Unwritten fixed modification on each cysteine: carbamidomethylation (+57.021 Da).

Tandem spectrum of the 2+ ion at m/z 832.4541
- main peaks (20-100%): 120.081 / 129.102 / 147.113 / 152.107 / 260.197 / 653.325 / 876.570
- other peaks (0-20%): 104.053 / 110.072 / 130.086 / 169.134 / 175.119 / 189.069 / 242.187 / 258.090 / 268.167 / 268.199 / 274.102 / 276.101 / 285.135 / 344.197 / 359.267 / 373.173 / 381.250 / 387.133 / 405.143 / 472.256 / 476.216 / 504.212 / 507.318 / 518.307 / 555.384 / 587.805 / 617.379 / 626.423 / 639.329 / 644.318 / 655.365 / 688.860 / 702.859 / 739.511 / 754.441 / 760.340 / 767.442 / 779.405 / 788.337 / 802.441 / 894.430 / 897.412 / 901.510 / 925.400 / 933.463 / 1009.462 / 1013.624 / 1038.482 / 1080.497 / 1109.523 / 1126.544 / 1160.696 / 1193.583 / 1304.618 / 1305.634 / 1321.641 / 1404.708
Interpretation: MGSEVFHHLAK[Crotonyl]VLK
Certainty: secure
Modified residues: crotonylation on K11
Precursor error: +1.2 ppm
Protein match: Enolase (eno, P0A6Q1)
Species: Escherichia coli
Precursor neutral mass: 1662.894 Da
Order not fixed by the main ion series: M1-G2
Marked peaks: 104.053: immonium M | 110.072: immonium H | 120.081: immonium F | 129.102: y1-18 | 130.086: y1-17 | 147.113: y1 | 189.069: b2 | 242.187: y2-18 | 258.090: b3-18 | 260.197: y2 | 268.167: int. AK[Crotonyl] | 274.102: int. GSE | 276.101: b3 | 285.135: int. FH | 359.267: y3 | 373.173: int. GSEV | 381.250: int. LAK[Crotonyl] | 387.133: b4-18 | 405.143: b4 | 476.216: a5 | 504.212: b5 | 507.318: y8^2+ | 518.307: int. HLAK[Crotonyl] | 555.384: y4 | 626.423: y5 | 644.318: b11-18^2+ | 653.325: b11^2+ | 702.859: b12^2+ | 739.511: y6 | 760.340: a7 | 788.337: b7 | 876.570: y7 | 925.400: b8 | 1013.624: y8 | 1038.482: b9 | 1109.523: b10 | 1160.696: y9 | 1305.634: b11 | 1404.708: b12

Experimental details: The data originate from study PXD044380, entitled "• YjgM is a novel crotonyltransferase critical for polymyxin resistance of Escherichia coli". Sample from Escherichia coli. The sample: material: whole-cell protein; genotype: wild type; extract: crotonyl-lysine peptide enrichment. Proteolysis was carried out with trypsin. Mass spectrometer Q Exactive, fragmentation HCD.